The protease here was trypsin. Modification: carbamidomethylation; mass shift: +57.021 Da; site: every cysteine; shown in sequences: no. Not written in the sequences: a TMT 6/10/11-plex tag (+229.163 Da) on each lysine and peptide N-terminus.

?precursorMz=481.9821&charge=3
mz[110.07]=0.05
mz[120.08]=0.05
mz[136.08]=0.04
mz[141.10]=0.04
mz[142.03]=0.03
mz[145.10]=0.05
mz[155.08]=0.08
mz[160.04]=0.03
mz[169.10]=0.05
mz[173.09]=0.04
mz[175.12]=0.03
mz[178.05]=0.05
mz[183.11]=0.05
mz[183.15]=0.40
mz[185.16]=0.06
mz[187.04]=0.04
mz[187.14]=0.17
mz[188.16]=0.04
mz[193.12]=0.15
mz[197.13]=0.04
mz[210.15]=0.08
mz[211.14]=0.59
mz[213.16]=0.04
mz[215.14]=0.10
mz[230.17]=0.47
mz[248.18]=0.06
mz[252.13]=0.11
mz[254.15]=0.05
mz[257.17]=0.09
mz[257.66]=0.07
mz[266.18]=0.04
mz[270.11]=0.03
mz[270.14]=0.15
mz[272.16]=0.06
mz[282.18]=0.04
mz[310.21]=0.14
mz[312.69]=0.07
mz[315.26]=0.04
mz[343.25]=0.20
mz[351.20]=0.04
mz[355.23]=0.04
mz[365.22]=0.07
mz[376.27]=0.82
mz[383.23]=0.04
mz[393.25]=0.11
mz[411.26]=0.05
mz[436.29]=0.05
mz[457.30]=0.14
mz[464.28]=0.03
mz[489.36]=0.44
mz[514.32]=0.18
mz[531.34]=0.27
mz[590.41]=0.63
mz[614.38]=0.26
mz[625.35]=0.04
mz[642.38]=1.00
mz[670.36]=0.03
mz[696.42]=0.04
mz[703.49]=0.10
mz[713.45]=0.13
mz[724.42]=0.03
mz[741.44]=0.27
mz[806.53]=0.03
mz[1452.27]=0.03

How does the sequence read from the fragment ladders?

In neutral form, the 3+ precursor at m/z 481.9821 has a mass of 1442.924 Da.

Take water plus a proton (19.018) as the start and read the y series from the C-terminus:
y1 376.27: +357.25 = K(+229.16)
y2 489.36: +113.09 = L/I
y3 590.41: +101.05 = T
y4 703.49: +113.08 = L/I
Spacing between the final y ion and MH+: 740.44 = a gap of unknown composition

b series | from N-terminus | start H+ (1.007):
b1 343.25: +342.24 = L/I with the terminal +229.16
b2 457.30: +114.05 = N
b3 514.32: +57.02 = G
b4 642.38: +128.06 = Q
b5 741.44: +99.06 = V

Result: INGQVITIK, 1442.923 Da (calculated). Note that the steps do not separate L from I.

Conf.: almost certain, 99%
Peaks accounted for: int(VI-CO) (185.16) | int(IT-CO) (187.14) | int(IT-H2O) (197.13) | int(VI) (213.16) | int(IT) (215.14) | whole tag (230.17) | a1 (315.26) | b1 (343.25) | y1 (376.27) | b2 (457.30) | y2 (489.36) | b3 (514.32) | y3 (590.41) | a4 (614.38) | b4-NH3 (625.35) | b4 (642.38) | y4 (703.49) | a5 (713.45) | b5-NH3 (724.42) | b5 (741.44)